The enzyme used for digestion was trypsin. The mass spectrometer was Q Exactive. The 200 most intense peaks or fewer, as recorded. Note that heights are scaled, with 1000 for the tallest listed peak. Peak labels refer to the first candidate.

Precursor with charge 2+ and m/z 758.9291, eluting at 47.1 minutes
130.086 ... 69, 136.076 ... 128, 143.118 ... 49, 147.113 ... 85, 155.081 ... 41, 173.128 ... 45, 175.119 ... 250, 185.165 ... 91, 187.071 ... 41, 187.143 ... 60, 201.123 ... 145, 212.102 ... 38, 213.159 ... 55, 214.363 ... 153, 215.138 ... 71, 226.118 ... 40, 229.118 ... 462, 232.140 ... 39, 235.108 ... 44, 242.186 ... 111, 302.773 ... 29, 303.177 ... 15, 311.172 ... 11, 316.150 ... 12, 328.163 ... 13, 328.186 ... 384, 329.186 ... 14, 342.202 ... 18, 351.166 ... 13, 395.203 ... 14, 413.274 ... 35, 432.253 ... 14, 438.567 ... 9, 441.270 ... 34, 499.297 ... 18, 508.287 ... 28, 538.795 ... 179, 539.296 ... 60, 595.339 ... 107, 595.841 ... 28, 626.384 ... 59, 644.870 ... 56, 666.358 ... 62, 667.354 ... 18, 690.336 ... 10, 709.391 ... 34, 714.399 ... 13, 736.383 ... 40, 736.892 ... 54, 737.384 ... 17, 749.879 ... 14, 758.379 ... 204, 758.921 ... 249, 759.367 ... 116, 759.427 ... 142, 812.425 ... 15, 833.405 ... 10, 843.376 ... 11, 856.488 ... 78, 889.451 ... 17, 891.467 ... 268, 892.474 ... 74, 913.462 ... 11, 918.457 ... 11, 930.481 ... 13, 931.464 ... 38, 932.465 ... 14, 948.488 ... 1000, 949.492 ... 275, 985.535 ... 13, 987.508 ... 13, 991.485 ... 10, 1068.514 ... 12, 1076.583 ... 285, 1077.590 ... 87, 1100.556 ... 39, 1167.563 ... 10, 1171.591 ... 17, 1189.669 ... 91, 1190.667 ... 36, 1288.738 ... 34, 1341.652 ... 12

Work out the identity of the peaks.
175.119 y1, 232.140 y2, 395.203 y3, 508.287 y4, 666.358 y6, 891.467 y8, 948.488 y9, 1076.583 y10, 538.795 y10++, 1189.669 y11, 595.339 y11++, 1288.738 y12, 644.870 y12++, 709.391 y13++, 229.118 b2, 328.186 b3, 441.270 b4, 626.384 b6, 930.481 y9-H2O, 931.464 y9-NH3, 201.123 a2, 413.274 a4, 758.921 parent++, 155.081 GP internal, 185.165 VL-CO internal, 187.143 TL-CO internal, 213.159 VL internal, 215.138 TL internal, 226.118 PQ internal, 242.186 LK internal, 342.202 EVL internal, 136.076 immonium Y, 329.186 b3 13C, 539.296 y10++ 13C, 595.841 y11++ 13C, 759.427 parent++ 13C, 892.474 y8 13C, 932.465 y9-NH3 13C, 949.492 y9 13C, 1077.590 y10 13C, 1190.667 y11 13C

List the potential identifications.
VEVLKGPQGTLYGR
Probability: 0.99
Not ruled out: nothing close

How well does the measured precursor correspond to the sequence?
Using the theoretical m/z of 758.9277, one obtains an error of +1.8 ppm.

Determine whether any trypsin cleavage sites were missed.
The enzyme failed to cut after K5, giving a count of 1.